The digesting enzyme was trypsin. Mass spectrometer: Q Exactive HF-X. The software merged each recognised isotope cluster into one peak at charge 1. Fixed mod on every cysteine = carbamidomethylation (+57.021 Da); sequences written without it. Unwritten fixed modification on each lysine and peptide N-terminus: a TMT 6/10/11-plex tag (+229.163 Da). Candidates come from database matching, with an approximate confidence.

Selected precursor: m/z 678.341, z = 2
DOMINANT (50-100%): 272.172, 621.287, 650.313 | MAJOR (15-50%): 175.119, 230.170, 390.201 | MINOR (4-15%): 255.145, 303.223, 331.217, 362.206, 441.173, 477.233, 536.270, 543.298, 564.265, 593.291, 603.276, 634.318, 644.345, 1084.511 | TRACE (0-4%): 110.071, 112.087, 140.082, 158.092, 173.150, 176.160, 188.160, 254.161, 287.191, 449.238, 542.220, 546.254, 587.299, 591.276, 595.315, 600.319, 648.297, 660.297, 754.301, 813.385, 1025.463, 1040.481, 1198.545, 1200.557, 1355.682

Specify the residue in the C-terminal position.
That is arginine (R).

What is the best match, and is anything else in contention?
TPDTPNNDPR [almost certain]

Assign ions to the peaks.
112.087	Imm-R-NH3
158.092	y1-NH3
175.119	y1
230.170	cleaved tag
254.161	y2-H2O
255.145	y2-NH3
272.172	y2
303.223	a1
331.217	b1
441.173	PNND internal
543.298	b3
644.345	b4
813.385	y7
1025.463	y9
1084.511	b8
1355.682	p